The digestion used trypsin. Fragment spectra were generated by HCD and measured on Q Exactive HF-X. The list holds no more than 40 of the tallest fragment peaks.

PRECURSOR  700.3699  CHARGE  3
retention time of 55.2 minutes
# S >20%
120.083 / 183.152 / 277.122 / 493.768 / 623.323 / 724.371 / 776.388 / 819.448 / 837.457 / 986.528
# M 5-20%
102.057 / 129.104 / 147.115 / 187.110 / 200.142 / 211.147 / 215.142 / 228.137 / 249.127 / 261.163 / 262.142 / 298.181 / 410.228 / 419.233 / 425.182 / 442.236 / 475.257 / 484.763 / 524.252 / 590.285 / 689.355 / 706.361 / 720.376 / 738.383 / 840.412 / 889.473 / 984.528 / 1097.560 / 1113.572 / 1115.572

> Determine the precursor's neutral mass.
Result 2098.088 Da; calc: (m/z − 1.00728) × 3.

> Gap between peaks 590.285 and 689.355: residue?
The separation is 99.070, consistent with valine (V) at residue mass 99.068.

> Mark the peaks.
147.115 is y1 | 262.142 is y2 | 475.257 is y4 | 590.285 is y5 | 689.355 is y6 | 776.388 is y7 | 889.473 is y8 | 986.528 is y9 | 493.768 is y9^2 | 1115.572 is y10 | 425.182 is b4 | 524.252 is b5 | 623.323 is b6 | 724.371 is b7 | 837.457 is b8 | 419.233 is b8^2 | 984.528 is b9 | 1113.572 is b10 | 129.104 is y1-18 | 484.763 is y9-18^2 | 1097.560 is y10-18 | 706.361 is b7-18 | 819.448 is b8-18 | 410.228 is b8-18^2 | 183.152 is internal PL-28 | 187.110 is internal SV | 211.147 is internal PL | 215.142 is internal TL | 249.127 is internal FE-28 | 261.163 is internal LF | 277.122 is internal FE | 298.181 is internal PLS | 102.057 is E immonium | 120.083 is F immonium

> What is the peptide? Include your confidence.
  TGHEVVTLFEPLSVDNVDK - 99%

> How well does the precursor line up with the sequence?
By calculation the m/z is 700.3600, which means an error of +14.1 ppm.

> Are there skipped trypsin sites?
It has none.